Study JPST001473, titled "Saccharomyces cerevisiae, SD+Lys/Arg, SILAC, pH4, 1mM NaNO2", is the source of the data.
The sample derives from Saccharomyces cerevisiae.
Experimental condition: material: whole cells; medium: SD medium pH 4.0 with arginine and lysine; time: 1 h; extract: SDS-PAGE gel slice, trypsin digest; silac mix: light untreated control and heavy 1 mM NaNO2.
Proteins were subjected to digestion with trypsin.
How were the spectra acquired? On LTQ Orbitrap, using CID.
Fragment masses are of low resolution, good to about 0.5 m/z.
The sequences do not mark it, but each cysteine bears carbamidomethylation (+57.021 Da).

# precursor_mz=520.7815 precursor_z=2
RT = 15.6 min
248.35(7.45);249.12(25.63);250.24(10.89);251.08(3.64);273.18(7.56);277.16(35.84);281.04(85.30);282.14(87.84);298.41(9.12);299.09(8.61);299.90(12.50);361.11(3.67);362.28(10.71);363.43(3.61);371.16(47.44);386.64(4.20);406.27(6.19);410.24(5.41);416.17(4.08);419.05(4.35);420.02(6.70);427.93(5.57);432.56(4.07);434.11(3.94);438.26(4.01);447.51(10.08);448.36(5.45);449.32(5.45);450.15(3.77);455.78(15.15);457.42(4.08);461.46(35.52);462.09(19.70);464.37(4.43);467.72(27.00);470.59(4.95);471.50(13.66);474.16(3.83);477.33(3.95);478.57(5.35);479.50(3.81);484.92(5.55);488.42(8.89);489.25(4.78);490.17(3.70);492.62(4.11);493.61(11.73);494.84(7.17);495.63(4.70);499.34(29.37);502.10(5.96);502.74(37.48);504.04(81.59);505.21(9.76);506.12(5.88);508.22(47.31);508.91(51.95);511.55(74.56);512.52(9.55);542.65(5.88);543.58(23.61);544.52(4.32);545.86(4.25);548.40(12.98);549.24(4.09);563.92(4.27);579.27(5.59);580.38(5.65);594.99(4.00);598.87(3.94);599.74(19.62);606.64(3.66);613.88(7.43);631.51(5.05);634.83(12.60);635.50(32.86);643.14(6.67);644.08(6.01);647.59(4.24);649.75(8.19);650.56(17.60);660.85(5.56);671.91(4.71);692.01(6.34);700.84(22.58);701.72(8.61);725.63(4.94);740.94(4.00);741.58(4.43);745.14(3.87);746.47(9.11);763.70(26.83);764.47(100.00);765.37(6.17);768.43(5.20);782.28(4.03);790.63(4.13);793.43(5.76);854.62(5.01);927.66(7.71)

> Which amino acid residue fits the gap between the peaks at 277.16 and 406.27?
For a gap of 129.11, the match is glutamate (E), with residue mass 129.04.

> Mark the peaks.
248.35 -> y2; 249.12 -> a2; 277.16 -> b2; 362.28 -> y3; 363.43 -> y3 iso1; 406.27 -> b3; 461.46 -> y4; 511.55 -> precursor-H2O++; 548.40 -> y5; 549.24 -> y5 iso1; 580.38 -> b5; 635.50 -> y6; 746.47 -> y7-H2O; 764.47 -> y7; 765.37 -> y7 iso1; 793.43 -> b7

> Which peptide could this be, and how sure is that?
IYESSVNPK(+4.03), firm, 99%